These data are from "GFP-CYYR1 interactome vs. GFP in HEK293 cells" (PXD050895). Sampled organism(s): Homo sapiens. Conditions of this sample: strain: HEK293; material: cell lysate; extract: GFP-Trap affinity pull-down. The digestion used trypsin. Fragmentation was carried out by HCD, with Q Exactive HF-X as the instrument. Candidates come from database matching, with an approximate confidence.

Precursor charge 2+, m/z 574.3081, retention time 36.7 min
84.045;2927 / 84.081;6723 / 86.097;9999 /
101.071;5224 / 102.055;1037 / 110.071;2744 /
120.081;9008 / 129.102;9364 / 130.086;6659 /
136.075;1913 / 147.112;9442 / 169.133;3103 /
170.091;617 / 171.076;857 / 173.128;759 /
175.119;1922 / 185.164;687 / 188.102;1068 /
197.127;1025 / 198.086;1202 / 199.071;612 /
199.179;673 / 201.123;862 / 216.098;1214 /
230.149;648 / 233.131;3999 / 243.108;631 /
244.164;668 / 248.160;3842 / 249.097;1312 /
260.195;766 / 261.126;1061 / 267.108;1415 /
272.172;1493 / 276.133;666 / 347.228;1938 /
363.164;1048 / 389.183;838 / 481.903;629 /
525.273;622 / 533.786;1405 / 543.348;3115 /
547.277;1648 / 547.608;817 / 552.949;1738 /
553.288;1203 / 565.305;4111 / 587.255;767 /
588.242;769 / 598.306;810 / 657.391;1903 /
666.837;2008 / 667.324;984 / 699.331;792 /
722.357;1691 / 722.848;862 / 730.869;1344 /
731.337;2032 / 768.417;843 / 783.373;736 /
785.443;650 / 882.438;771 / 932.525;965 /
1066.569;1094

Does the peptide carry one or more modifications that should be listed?
Modifications to report: none.

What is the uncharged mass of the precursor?
The m/z less the proton mass (1.00728), all multiplied by 2, is 1146.602 Da.

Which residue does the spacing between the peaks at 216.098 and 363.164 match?
The distance between the peaks is 147.066, which fits the residue mass of phenylalanine (F), 147.068.

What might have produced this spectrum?
* QSFQNPVVTK | 99%

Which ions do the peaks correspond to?
147.11,y1
248.16,y2
347.23,y3
543.35,y5
657.39,y6
785.44,y7
932.53,y8
216.10,b2
363.16,b3
129.10,y1-H2O
130.09,y1-NH3
230.15,y2-H2O
768.42,y7-NH3
198.09,b2-H2O
199.07,b2-NH3
587.26,b5-H2O
588.24,b5-NH3
783.37,b7-H2O
882.44,b8-H2O
101.07,a1
188.10,a2
565.31,prec-H2O^2
169.13,internal-PV-CO
173.13,internal-VT-CO
197.13,internal-PV
201.12,internal-VT
243.11,internal-QN
276.13,internal-FQ
84.05,imm Q-NH3
84.08,imm K-NH3
120.08,imm F

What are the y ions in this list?
y1, y2, y3, y5, y6, y7 and y8.

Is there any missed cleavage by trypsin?
Missed sites: 0.

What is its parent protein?
E3 ubiquitin-protein ligase RNF113A (RNF113A, O15541), residues 267 to 276.